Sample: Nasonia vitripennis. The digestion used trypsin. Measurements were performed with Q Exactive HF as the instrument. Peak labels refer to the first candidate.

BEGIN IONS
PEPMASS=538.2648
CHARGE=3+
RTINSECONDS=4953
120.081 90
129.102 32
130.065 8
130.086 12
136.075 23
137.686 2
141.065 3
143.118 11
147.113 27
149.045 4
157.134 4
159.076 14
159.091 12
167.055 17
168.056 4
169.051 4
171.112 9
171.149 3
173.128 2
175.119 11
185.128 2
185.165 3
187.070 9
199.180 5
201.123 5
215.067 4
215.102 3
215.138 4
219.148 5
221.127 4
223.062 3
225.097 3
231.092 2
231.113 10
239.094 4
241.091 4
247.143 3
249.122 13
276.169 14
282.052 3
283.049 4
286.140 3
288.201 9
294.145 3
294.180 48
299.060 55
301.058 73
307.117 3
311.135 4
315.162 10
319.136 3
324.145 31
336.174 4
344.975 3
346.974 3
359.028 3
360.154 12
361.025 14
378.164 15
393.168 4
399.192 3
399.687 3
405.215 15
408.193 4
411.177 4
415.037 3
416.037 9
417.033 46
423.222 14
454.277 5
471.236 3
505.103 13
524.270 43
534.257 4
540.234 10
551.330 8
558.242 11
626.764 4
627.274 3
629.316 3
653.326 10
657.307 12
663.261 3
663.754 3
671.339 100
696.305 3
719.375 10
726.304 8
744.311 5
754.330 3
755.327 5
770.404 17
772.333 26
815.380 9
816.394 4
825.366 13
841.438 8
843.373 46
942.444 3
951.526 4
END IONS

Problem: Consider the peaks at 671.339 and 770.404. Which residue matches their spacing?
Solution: Gap: 99.065 | Match: valine (V) | Residue mass: 99.068

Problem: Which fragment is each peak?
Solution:
y(1): 147.11
y(2): 294.18
y(3): 423.22
y(4): 524.27
y(5): 671.34
y(5)(2+): 336.17
y(6): 770.40
y(7): 841.44
b(2): 324.15
b(3): 411.18
b(4): 558.24
b(5): 657.31
b(6): 772.33
b(7): 843.37
b(8): 942.44
y(1)-H2O: 129.10
y(1)-NH3: 130.09
y(2)-H2O: 276.17
y(3)-H2O: 405.22
y(5)-H2O: 653.33
b(3)-H2O: 393.17
b(4)-H2O: 540.23
b(6)-H2O: 754.33
b(7)-H2O: 825.37
a(5): 629.32
a(7): 815.38
int. AV-CO: 143.12
int. DA-CO: 159.08
int. AV: 171.11
int. DA: 187.07
int. VD: 215.10
int. FV-CO: 219.15
int. FT-CO: 221.13
int. HS: 225.10
int. FT-H2O: 231.11
int. FV: 247.14
int. FT: 249.12
int. VDA: 286.14
int. FTE-H2O: 360.15
int. FTE: 378.16
int. HSFV: 471.24
imm(F): 120.08
imm(W): 159.09

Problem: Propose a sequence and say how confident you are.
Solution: WHSFVDAVFTEFK, 0.99

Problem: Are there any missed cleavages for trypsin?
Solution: None.

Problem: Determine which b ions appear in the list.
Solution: b2, b3, b4, b5, b6, b7 and b8.